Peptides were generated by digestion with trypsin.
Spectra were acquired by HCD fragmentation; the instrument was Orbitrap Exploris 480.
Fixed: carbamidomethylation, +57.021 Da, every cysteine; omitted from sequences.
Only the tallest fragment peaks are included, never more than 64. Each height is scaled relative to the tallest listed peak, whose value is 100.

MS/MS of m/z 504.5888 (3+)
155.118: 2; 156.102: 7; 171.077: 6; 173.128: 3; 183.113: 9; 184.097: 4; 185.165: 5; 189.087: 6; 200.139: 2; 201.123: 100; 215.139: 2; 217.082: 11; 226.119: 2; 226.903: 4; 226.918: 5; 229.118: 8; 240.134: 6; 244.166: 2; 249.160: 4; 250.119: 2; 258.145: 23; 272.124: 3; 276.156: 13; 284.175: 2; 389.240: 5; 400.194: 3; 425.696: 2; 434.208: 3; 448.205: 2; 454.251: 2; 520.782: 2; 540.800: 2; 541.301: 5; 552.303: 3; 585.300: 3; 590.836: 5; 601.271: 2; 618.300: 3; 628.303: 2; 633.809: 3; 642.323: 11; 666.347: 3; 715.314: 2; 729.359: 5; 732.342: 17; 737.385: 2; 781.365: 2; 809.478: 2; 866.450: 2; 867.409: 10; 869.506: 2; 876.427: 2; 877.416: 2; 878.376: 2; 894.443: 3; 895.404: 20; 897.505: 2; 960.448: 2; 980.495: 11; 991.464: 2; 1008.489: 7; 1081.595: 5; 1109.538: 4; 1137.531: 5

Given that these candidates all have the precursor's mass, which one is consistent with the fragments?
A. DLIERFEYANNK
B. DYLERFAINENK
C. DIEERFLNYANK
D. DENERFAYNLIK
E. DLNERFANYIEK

Option E: DLNERFANYIEK.

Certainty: 0.99
Peak identities: 276.156 y2 +EK | 389.240 y3 +I | 552.303 y4 +Y | 666.347 y5 +N | 737.385 y6 +A | 520.782 y8^2 +RF | 585.300 y9^2 +E | 642.323 y10^2 +N | 229.118 b2 +DL | 628.303 b5 +NER | 960.448 b8 +FAN | 258.145 y2-H2O | 866.450 y7-H2O | 633.809 y10-NH3^2 | 201.123 a2 | 400.194 internal NER